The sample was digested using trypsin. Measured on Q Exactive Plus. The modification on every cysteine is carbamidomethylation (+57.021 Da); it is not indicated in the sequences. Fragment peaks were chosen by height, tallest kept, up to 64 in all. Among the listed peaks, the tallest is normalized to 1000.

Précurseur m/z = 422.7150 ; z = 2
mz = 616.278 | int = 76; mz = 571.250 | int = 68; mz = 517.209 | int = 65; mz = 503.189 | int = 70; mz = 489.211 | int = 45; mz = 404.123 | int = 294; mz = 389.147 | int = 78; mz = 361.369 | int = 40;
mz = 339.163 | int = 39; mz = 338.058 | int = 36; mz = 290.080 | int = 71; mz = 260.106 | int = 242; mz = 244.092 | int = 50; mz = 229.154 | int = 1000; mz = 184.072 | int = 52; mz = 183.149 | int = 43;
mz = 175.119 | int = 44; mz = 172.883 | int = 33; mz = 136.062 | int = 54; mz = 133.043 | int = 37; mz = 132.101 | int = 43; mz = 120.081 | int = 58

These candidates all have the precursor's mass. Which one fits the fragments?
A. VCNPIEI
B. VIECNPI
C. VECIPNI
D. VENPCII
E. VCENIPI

(E)
Tally of matched b and y ions: 2 for A, 3 for B, 2 for C, 1 for D and 6 for E.

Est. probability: 0.98
Explained peaks: 132.101 y1+ | 229.154 y2+ | 260.106 b2+ | 389.147 b3+ | 503.189 b4+ | 616.278 b5+ | 244.092 EN internal | 290.080 CE internal | 404.123 CEN internal | 517.209 CENI internal | 133.043 imm C(cam)